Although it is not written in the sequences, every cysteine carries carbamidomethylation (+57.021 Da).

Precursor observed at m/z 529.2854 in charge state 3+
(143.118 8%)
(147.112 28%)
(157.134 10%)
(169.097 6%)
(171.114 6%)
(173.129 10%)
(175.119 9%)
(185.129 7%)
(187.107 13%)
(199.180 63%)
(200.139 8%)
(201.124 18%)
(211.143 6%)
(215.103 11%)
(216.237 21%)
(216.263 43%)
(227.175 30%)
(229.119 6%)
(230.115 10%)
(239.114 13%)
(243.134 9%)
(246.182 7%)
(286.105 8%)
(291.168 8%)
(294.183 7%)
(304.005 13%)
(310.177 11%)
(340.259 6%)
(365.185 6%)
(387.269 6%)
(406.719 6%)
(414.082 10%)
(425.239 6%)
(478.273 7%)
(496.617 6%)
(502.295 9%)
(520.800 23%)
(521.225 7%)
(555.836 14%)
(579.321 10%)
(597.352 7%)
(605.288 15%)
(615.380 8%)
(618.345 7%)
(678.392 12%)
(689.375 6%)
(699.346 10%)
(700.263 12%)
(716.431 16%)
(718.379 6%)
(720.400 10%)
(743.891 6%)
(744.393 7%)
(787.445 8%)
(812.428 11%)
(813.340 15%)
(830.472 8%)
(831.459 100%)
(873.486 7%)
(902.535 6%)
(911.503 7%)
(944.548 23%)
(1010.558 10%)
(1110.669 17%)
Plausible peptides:
#1 VDCTPLLHQLVYK 90%
Monoisotopic mass: 1584.8334 Da
Explained intensity: 15%
Backbone bonds with an ion: 6 of 12
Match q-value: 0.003
Protein match: N-acetylated-alpha-linked acidic dipeptidase 2 (NAALAD2, A0AAA9TAD7)
Position in protein: 454-466
Species: Bos taurus
Observed mass: 1584.834 Da
Order taken from the database: C3-T4, P5-L7, H8-V11
Peak identities:
(143.118 8%) "none"
(147.112 28%) "y(1)"
(157.134 10%) "none"
(169.097 6%) "none"
(171.114 6%) "none"
(173.129 10%) "none"
(175.119 9%) "none"
(185.129 7%) "none"
(187.107 13%) "a(2)"
(199.180 63%) "none"
(200.139 8%) "none"
(201.124 18%) "none"
(211.143 6%) "none"
(215.103 11%) "b(2)"
(216.237 21%) "none"
(216.263 43%) "none"
(227.175 30%) "none"
(229.119 6%) "none"
(230.115 10%) "none"
(239.114 13%) "none"
(243.134 9%) "none"
(246.182 7%) "none"
(286.105 8%) "none"
(291.168 8%) "none"
(294.183 7%) "none"
(304.005 13%) "none"
(310.177 11%) "y(2)"
(340.259 6%) "none"
(365.185 6%) "none"
(387.269 6%) "none"
(406.719 6%) "none"
(414.082 10%) "none"
(425.239 6%) "none"
(478.273 7%) "none"
(496.617 6%) "none"
(502.295 9%) "none"
(520.800 23%) "none"
(521.225 7%) "none"
(555.836 14%) "y(9)++"
(579.321 10%) "none"
(597.352 7%) "y(10)-H2O++"
(605.288 15%) "none"
(615.380 8%) "none"
(618.345 7%) "none"
(678.392 12%) "none"
(689.375 6%) "none"
(699.346 10%) "none"
(700.263 12%) "none"
(716.431 16%) "none"
(718.379 6%) "none"
(720.400 10%) "none"
(743.891 6%) "y(12)++"
(744.393 7%) "y(12)++ isotope"
(787.445 8%) "y(6)"
(812.428 11%) "none"
(813.340 15%) "none"
(830.472 8%) "none"
(831.459 100%) "none"
(873.486 7%) "none"
(902.535 6%) "none"
(911.503 7%) "none"
(944.548 23%) "none"
(1010.558 10%) "none"
(1110.669 17%) "y(9)"

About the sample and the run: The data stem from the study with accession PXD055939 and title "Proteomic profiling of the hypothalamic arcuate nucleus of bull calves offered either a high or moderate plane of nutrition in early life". The analysed material came from Bos taurus. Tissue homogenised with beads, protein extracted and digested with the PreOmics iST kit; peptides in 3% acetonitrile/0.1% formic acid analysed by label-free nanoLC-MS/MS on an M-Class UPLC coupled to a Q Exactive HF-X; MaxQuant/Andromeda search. Sample details: material: hypothalamic arcuate nucleus. Protease for the digest: trypsin. Dissociation method: HCD.